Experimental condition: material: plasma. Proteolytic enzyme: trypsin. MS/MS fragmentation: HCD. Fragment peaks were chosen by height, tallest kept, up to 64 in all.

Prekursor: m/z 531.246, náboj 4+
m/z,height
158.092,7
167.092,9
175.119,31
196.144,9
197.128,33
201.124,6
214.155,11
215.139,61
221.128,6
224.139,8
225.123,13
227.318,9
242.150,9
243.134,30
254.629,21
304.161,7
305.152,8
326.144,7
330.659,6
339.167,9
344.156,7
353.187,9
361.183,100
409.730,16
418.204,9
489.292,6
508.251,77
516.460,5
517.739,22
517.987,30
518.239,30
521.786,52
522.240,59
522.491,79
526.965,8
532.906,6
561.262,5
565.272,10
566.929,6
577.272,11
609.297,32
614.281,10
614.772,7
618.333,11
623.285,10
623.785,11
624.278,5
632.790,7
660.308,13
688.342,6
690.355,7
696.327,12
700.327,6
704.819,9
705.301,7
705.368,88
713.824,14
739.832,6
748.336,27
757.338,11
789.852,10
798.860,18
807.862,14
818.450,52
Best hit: QLNYKH[+57.0215]YDGSYSTFGER
Chance of being right: 20%
Alternatives: QLNYK[+57.0215]HYDGSYSTFGER - 15%
These differ only in where the modification sits.
Measured neutral mass: 2120.955 Da
Fragment ions (best match): 175.119: y1, 304.161: y2, 361.183: y3, 508.251: y4, 254.629: y4^2+, 609.297: y5, 305.152: y5^2+, 696.327: y6, 242.150: b2, 713.824: b11^2+, 757.338: b12^2+, 807.862: b13^2+, 158.092: y1-NH3, 344.156: y3-NH3, 224.139: b2-H2O, 225.123: b2-NH3, 339.167: b3-NH3, 623.285: b10-H2O^2+, 704.819: b11-H2O^2+, 748.336: b12-H2O^2+, 798.860: b13-H2O^2+, 214.155: a2, 623.785: b10-H2O^2+ iso1